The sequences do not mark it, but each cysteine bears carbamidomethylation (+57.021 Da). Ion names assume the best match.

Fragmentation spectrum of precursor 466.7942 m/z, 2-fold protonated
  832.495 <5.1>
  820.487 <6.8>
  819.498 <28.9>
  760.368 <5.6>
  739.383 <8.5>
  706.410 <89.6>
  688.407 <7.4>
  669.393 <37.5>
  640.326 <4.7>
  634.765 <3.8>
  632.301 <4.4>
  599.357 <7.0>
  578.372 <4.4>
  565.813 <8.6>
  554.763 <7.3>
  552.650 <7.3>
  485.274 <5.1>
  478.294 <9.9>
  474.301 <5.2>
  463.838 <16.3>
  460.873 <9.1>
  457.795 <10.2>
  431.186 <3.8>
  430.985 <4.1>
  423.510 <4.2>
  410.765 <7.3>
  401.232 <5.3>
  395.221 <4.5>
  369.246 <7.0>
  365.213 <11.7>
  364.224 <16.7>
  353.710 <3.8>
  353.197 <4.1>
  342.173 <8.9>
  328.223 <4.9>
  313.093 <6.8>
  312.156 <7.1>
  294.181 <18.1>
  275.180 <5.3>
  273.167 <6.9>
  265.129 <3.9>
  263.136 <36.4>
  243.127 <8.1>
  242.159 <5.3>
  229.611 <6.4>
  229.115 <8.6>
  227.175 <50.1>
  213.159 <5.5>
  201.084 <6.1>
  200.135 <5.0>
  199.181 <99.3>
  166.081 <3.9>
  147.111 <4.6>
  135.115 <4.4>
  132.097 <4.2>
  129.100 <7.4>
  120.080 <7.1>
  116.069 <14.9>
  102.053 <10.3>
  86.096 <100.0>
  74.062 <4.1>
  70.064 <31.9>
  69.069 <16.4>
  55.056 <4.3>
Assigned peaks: 86.096 Imm-L/I | 102.053 Imm-E | 120.080 Imm-F | 129.100 y1-H2O | 147.111 y1 | 199.181 a2 | 213.159 internal VL | 227.175 b2 | 294.181 y2 | 328.223 a3 | 353.710 y6^2 | 365.213 y3 | 457.795 precursor-H2O^2 | 478.294 y4 | 688.407 y6-H2O | 706.410 y6 | 819.498 y7
Sequences that fit:
1) ILEVLAFK - firm
Mods: none | Calculated monoisotopic mass: 931.5743 Da | Mass error: -0.4 ppm | Explained intensity: 54% | Stretches of unproven order: E3-V4

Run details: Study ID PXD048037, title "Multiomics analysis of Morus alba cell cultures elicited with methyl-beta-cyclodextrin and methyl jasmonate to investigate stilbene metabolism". Sample organism: Morus alba. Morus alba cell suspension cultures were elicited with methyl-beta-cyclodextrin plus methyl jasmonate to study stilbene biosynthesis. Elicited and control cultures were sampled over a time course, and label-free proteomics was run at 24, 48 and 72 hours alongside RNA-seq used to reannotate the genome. Recorded for this sample: material: suspension culture cells; extract: total protein, phenol extraction, tryptic digest; time: 72 h. The peptides come from proteins digested with trypsin. Acquired on 6550 iFunnel Q-TOF LC/MS with CID.